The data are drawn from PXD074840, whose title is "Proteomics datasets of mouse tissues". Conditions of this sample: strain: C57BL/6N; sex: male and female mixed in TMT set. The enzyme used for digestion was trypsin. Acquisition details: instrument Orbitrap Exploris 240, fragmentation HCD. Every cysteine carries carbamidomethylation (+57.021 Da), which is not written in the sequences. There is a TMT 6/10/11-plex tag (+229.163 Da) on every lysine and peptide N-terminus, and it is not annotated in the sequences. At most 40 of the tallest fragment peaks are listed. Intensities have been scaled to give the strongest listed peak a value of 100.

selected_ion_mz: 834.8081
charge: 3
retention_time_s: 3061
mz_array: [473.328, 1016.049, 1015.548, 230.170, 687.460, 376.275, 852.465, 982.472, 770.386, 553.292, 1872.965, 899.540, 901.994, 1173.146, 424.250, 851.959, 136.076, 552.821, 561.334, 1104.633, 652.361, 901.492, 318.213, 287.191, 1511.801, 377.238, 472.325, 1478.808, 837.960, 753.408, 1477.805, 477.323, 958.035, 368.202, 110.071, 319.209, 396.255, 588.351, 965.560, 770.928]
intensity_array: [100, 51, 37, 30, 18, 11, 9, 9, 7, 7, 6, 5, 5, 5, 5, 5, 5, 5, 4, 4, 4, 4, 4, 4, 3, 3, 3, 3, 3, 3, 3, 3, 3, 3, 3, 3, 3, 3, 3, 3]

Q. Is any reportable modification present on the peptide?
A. The answer is no.

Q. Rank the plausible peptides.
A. GHEVTVLRPSAYYVLDPK 99%

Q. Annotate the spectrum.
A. [(376.28, "y1 +K"), (473.33, "y2 +P"), (588.35, "y3 +D"), (287.19, "b1 +G"), (424.25, "b2 +H"), (553.29, "b3 +E"), (652.36, "b4 +V"), (753.41, "b5 +T"), (965.56, "b7 +VL"), (561.33, "b8²⁺ +R"), (851.96, "b13²⁺"), (901.49, "b14²⁺ +V"), (958.04, "b15²⁺ +L"), (1015.55, "b16²⁺ +D"), (368.20, "b5-H2O²⁺"), (1104.63, "b8-NH3"), (552.82, "b8-NH3²⁺"), (396.26, "a2"), (110.07, "imm H"), (136.08, "imm Y"), (230.17, "cleaved tag"), (852.47, "b13²⁺+i"), (901.99, "b14²⁺+i"), (1016.05, "b16²⁺+i")]

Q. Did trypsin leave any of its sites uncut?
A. Zero missed sites.

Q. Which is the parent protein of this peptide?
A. UDP-glucuronosyltransferase 2B17 (Ugt2b17, P17717), residues 50 to 67 (other genes whose proteins hold it: 3).